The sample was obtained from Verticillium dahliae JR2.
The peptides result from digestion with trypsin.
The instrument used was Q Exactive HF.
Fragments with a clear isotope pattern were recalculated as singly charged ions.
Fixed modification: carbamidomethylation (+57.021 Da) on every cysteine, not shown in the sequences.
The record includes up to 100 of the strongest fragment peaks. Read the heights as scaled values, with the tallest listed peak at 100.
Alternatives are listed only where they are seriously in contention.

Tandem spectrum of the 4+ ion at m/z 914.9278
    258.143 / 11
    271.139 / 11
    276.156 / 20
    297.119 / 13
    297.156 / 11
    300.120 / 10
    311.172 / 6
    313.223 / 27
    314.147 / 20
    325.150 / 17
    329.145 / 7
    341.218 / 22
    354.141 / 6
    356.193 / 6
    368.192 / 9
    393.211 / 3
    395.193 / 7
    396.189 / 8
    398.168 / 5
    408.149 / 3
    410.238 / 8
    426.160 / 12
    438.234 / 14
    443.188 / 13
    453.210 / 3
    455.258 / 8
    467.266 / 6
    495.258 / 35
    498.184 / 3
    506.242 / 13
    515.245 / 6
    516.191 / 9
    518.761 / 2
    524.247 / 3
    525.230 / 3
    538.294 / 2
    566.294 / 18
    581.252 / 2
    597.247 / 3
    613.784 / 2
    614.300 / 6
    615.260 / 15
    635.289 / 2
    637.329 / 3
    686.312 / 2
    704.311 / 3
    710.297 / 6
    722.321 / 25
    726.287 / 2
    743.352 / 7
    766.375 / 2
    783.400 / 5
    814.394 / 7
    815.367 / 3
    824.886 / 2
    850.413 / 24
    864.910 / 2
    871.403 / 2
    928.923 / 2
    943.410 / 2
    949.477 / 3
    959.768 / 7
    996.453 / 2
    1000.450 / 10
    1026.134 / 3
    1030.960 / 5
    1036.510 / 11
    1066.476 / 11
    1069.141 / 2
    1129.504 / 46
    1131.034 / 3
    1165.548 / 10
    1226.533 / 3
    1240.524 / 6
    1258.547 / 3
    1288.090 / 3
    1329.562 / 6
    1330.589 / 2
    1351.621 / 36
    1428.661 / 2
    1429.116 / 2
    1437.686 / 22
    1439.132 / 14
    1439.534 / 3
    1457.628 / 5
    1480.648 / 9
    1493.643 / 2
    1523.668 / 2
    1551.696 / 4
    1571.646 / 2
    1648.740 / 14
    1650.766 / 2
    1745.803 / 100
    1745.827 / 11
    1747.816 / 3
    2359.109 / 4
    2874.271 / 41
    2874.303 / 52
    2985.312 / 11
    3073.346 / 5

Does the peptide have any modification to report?
Nope.

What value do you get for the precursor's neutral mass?
By the relation M = (m/z − 1.00728) × 4, M is 3655.682 Da.

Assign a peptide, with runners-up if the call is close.
1. AGIVNGAAEPSDSEVKAGEEPPAEGEESVKSETEEK: firm, 99%

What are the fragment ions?
276.156 [y2 +EK]; 506.242 [y4 +TE]; 635.289 [y5 +E]; 722.321 [y6 +S]; 850.413 [y7 +K]; 949.477 [y8 +V]; 1036.510 [y9 +S]; 518.761 [y9(2+)]; 1165.548 [y10 +E]; 1351.621 [y12 +GE]; 1480.648 [y13 +E]; 1551.696 [y14 +A]; 1648.740 [y15 +P]; 824.886 [y15(2+)]; 1745.803 [y16 +P]; 1030.960 [y19(2+) +GEE]; 1066.476 [y20(2+) +A]; 2359.109 [y22 +VK]; 1288.090 [y24(2+) +SE]; 2874.303 [y27 +PSD]; 341.218 [b4]; 455.258 [b5 +N]; 783.400 [b9]; 258.143 [y2-18]; 704.311 [y6-18]; 928.923 [y17-18(2+)]; 1428.661 [y27-18(2+)]; 1429.116 [y27-17(2+)]; 2985.312 [y28-18]; 1493.643 [y28-17(2+)]; 438.234 [b5-17]; 495.258 [b6-17]; 566.294 [b7-17]; 637.329 [b8-17]; 766.375 [b9-17]; 996.453 [b21-17(2+)]; 313.223 [a4]; 271.139 [internal-VNG]; 300.120 [internal-PSD]; 314.147 [internal-NGAA]; 329.145 [internal-GAAE]; 395.193 [internal-EPPA]; 516.191 [internal-PSDSE]; 581.252 [internal-PPAEGE]; 615.260 [internal-PSDSEV]

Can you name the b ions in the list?
b4, b5 and b9.